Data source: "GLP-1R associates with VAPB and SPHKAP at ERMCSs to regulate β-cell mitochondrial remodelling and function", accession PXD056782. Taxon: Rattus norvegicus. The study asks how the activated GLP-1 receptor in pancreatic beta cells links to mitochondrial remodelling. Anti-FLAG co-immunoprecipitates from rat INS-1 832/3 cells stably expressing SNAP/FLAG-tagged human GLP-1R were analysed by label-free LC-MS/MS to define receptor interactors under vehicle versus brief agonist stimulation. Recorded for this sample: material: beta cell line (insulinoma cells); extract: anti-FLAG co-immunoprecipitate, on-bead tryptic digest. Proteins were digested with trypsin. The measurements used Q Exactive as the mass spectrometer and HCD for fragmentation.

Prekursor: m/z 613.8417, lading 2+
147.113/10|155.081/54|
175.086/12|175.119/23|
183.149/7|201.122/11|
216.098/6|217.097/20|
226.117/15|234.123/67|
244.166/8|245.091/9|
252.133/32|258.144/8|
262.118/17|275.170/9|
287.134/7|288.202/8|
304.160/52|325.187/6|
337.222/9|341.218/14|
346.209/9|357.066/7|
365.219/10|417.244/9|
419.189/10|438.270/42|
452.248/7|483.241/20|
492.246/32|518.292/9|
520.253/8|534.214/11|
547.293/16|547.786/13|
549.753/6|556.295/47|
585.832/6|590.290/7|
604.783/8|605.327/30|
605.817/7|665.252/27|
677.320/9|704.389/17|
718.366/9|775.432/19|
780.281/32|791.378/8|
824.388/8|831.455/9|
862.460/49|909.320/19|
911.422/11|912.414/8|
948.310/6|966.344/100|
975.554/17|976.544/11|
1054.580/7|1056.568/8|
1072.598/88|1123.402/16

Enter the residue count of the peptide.
13 residues in total.

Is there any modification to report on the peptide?
The answer is no.

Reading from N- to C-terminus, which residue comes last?
Lysine, written K.

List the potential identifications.
  GPPLSAVSTAAQK, high

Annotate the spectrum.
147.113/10 y1|155.081/54 b2|
175.086/12 unknown|175.119/23 unknown|
183.149/7 unknown|201.122/11 unknown|
216.098/6 unknown|217.097/20 unknown|
226.117/15 unknown|234.123/67 b3-H2O|
244.166/8 unknown|245.091/9 unknown|
252.133/32 b3|258.144/8 y2-NH3|
262.118/17 unknown|275.170/9 y2|
287.134/7 unknown|288.202/8 unknown|
304.160/52 unknown|325.187/6 unknown|
337.222/9 a4|341.218/14 unknown|
346.209/9 y3|357.066/7 unknown|
365.219/10 b4|417.244/9 y4|
419.189/10 unknown|438.270/42 unknown|
452.248/7 b5|483.241/20 unknown|
492.246/32 unknown|518.292/9 y5|
520.253/8 unknown|534.214/11 unknown|
547.293/16 unknown|547.786/13 unknown|
549.753/6 unknown|556.295/47 unknown|
585.832/6 unknown|590.290/7 unknown|
604.783/8 unknown|605.327/30 y6|
605.817/7 unknown|665.252/27 unknown|
677.320/9 unknown|704.389/17 y7|
718.366/9 unknown|775.432/19 y8|
780.281/32 unknown|791.378/8 unknown|
824.388/8 unknown|831.455/9 unknown|
862.460/49 y9|909.320/19 unknown|
911.422/11 unknown|912.414/8 unknown|
948.310/6 unknown|966.344/100 unknown|
975.554/17 y10|976.544/11 unknown|
1054.580/7 y11-H2O|1056.568/8 unknown|
1072.598/88 y11|1123.402/16 unknown
Likely interfering peptide: NFGEDMDDER/2 at m/z 614.23, with y1 175.12, b2 262.12, y2 304.16, y3 419.19, y4 534.21, y5 665.25, y6 780.28, y7 909.32, y8 966.34